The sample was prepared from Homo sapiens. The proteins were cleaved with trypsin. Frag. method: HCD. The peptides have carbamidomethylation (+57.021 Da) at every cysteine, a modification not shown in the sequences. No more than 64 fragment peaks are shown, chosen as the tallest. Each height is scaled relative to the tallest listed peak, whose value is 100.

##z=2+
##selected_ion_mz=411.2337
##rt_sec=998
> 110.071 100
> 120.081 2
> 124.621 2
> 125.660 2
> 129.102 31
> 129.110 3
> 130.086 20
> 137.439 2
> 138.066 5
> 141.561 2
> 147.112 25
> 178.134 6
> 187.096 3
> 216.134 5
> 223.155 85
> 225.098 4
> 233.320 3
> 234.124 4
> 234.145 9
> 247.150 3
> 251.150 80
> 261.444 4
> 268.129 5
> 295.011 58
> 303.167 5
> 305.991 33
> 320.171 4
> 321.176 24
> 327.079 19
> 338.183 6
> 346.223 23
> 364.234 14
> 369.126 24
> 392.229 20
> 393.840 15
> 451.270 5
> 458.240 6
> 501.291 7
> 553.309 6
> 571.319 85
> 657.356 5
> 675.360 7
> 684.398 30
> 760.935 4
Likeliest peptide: HILHSSK [secure]
Elemental formula: C36H60N12O10; Protein match: IQ domain-containing protein N (IQCN, Q9H0B3); Location: 144-150; Residues the ladder does not order: none
Peak annotations: 147.11 is y1, 234.15 is y2, 321.18 is y3, 458.24 is y4, 571.32 is y5, 684.40 is y6, 251.15 is b2, 364.23 is b3, 501.29 is b4, 675.36 is b6, 338.18 is b6^2+, 129.10 is y1-18, 130.09 is y1-17, 216.13 is y2-18, 303.17 is y3-18, 553.31 is y5-18, 346.22 is b3-18, 223.16 is a2, 225.10 is internal-HS, 110.07 is imm H